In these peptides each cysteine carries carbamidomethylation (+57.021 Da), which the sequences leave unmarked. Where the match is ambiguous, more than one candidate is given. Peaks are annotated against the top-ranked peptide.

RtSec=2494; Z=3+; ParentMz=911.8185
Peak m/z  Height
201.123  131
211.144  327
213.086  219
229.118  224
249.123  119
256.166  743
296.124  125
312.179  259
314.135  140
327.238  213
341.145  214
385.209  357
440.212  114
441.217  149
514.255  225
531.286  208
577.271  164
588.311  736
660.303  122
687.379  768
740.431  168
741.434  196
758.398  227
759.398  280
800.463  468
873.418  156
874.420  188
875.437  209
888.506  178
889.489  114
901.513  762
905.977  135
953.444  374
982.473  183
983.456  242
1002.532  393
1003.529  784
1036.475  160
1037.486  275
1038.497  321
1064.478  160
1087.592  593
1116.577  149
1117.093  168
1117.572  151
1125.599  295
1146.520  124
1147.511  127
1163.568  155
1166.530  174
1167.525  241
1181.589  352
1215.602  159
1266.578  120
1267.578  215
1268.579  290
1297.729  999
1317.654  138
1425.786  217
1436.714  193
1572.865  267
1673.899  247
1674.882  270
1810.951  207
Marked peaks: 531.286 = y5; 588.311 = y6; 687.379 = y7; 800.463 = y8; 901.513 = y9; 1087.592 = y10; 1297.729 = y12; 1425.786 = y13; 1572.865 = y14; 1673.899 = y15; 1810.951 = y16; 905.977 = y16++; 1125.599 = y20++; 256.166 = b3; 1436.714 = b13; 514.255 = y5-NH3; 1116.577 = y20-H2O++; 1181.589 = y21-NH3++; 201.123 = int(VE-CO); 211.144 = int(PL); 229.118 = int(VE); 249.123 = int(TF); 341.145 = int(EPN); 385.209 = int(GVVE); 440.212 = int(VEPN); 577.271 = int(PNEVH)
Best hit: VGVVEPNEVHTFQPLWTLVGGGLQ[Deamidated]R
Probability: 90%
Molecular formula: C125H193N33O36; Precursor error: +1.9 ppm; Intensity explained: 53%; Taxon: Trichuris suis; Observed mass: 2732.434 Da

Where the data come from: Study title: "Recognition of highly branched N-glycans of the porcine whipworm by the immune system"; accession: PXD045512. The biological source of the sample is Trichuris suis. Proteolysis was carried out with trypsin. The spectra were recorded on Q Exactive.